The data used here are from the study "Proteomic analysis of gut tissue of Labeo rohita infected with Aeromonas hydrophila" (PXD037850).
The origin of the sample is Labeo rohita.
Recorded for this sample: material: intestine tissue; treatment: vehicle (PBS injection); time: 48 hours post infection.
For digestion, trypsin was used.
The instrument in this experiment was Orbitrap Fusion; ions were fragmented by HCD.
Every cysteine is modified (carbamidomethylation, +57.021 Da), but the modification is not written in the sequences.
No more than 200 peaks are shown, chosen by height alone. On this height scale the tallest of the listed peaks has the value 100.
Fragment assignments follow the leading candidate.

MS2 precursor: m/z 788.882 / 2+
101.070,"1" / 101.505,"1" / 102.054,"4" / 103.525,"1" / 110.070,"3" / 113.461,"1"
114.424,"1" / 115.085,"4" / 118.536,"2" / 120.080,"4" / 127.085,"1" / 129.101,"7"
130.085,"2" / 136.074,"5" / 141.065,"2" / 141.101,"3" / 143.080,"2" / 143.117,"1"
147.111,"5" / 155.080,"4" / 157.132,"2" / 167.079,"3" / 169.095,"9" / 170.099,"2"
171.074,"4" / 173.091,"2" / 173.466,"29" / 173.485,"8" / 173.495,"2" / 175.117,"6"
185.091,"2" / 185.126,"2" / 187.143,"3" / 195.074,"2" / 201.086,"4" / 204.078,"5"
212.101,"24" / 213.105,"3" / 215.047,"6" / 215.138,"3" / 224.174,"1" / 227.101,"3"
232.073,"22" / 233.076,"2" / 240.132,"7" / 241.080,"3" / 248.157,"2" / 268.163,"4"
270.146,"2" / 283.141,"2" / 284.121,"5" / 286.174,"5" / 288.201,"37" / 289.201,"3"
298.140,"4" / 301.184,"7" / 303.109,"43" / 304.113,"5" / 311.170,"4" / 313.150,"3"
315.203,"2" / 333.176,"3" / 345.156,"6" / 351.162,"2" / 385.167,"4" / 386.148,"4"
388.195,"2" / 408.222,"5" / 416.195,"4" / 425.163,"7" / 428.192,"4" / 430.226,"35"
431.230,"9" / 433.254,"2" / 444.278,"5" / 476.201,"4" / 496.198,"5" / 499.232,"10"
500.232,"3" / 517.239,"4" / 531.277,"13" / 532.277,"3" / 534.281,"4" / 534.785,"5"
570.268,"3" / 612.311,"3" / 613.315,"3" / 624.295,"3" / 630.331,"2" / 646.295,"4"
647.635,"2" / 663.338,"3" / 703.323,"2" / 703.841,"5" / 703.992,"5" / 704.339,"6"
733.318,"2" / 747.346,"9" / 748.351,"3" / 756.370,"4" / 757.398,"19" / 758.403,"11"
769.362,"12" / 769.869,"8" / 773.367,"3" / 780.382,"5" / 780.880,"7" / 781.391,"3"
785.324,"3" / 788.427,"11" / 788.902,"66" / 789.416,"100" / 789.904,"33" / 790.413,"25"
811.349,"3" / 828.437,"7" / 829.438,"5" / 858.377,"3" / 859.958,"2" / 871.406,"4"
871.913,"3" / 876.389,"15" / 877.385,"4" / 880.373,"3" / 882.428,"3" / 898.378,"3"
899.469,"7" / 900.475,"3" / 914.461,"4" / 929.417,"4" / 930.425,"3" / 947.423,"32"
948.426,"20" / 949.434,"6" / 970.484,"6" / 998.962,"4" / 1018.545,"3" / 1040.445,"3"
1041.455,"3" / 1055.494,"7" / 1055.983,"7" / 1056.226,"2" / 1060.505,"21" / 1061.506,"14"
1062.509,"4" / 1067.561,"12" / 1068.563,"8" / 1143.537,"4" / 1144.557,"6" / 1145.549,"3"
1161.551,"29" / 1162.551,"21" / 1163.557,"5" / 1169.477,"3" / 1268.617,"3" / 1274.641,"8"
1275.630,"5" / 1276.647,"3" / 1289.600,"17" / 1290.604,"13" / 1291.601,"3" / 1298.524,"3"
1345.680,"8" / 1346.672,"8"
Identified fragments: 147.111 = y(1), 333.176 = y(3), 430.226 = y(4), 531.277 = y(5), 646.295 = y(6), 747.346 = y(7), 876.389 = y(8), 947.423 = y(9), 1060.505 = y(10), 1161.551 = y(11), 1274.641 = y(12), 1345.680 = y(13), 232.073 = b(2), 303.109 = b(3), 416.195 = b(4), 517.239 = b(5), 630.331 = b(6), 129.101 = y(1)-H2O, 130.085 = y(1)-NH3, 858.377 = y(8)-H2O, 929.417 = y(9)-H2O, 1143.537 = y(11)-H2O, 499.232 = b(5)-H2O, 612.311 = b(6)-H2O, 204.078 = a(2), 388.195 = a(4), 268.163 = ALT-H2O internal, 284.121 = PGE internal, 286.174 = ALT internal, 345.156 = CAL internal, 385.167 = TPGE internal, 102.054 = imm. E, 233.076 = b(2) isotope, 304.113 = b(3) isotope, 431.230 = y(4) isotope, 500.232 = b(5)-H2O isotope, 532.277 = y(5) isotope, 748.351 = y(7) isotope, 877.385 = y(8) isotope, 930.425 = y(9)-H2O isotope, 948.426 = y(9) isotope, 949.434 = y(9) 2nd isotope, 1061.506 = y(10) isotope, 1062.509 = y(10) 2nd isotope, 1162.551 = y(11) isotope, 1163.557 = y(11) 2nd isotope, 1346.672 = y(13) isotope
Best match: ACALTIAETDTPGEK, probability 99%
Formula: C65H109N17O26S
Calculated mass: 1575.7450 Da
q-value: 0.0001
Probable second peptide in the scan: EPTDAPEASAAEEPAAAPESPVTK [z=3] - 227.101 = b(2), 248.157 = y(2), 444.278 = y(4), 757.398 = y(7), 828.437 = y(8), 1040.445 = b(11), 1067.561 = y(11), 1298.524 = b(13)